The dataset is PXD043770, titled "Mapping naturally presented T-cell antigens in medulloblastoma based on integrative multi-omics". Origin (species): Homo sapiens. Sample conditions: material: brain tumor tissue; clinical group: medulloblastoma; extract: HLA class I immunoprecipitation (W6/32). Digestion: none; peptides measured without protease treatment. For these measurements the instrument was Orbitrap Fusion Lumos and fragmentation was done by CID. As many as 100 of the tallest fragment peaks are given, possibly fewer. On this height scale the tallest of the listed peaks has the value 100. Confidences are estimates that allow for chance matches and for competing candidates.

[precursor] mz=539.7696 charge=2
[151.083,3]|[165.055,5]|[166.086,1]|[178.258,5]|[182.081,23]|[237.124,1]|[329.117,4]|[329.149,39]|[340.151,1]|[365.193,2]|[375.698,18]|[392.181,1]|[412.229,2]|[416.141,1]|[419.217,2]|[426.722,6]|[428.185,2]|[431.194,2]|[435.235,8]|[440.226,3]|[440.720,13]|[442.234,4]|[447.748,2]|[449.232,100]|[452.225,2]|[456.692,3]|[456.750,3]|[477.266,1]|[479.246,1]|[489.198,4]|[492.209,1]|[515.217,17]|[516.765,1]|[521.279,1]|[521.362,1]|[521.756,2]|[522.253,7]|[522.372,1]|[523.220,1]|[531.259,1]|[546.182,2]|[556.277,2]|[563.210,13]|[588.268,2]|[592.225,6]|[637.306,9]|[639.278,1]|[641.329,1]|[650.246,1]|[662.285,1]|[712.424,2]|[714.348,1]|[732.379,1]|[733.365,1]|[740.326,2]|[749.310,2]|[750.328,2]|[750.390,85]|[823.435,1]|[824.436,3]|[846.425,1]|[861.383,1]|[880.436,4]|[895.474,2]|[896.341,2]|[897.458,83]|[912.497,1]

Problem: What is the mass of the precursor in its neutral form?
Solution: Taking the proton mass 1.00728 off the m/z and then multiplying by 2 gives 1077.525 Da.

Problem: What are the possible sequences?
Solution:
  HNLSANLFY	near certain

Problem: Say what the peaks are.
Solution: y1 (182.08) | y2 (329.15) | b3 (365.19) | b7²⁺ (375.70) | b8-H2O²⁺ (440.23) | b8-NH3²⁺ (440.72) | y3 (442.23) | b8²⁺ (449.23) | b4 (452.23) | prec-NH3²⁺ (531.26) | y4 (556.28) | b6 (637.31) | y6 (714.35) | b7-H2O (732.38) | b7-NH3 (733.37) | b7 (750.39) | b8-NH3 (880.44) | b8 (897.46)